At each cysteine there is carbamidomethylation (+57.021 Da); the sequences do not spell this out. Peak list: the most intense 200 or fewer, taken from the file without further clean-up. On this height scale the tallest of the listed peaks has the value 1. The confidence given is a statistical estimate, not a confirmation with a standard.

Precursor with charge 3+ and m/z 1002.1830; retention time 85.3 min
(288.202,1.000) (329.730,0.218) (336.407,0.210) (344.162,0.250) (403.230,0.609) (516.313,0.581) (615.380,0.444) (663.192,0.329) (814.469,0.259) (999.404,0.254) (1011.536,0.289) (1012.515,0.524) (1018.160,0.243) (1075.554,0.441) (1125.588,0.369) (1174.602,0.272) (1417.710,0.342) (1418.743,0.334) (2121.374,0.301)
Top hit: LLQSQQENAILTTFNEVNM(ox)QAVIDLR, probable, 90%
Modifications: oxidation on M19
Monoisotopic mass: 3003.5335 Da
Precursor error: -2.1 ppm
Intensity explained: 63%
Neutral mass: 3003.527 Da
Order taken from the database: L1-A9, L11-F14, N15-V17, N18-M19, Q20-A21, L25-R26
Peak identities: y2 288.202 | y3 403.230 | y4 516.313 | y5 615.380 | y7 814.469 | y9 1075.554 | y12 1417.710 | b9 1012.515 | b10 1125.588

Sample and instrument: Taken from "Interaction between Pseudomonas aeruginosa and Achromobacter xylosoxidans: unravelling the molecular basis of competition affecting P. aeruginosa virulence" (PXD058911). Organisms in this study: Pseudomonas aeruginosa and Achromobacter xylosoxidans. enzyme=trypsin. Spectra were acquired on Q Exactive HF.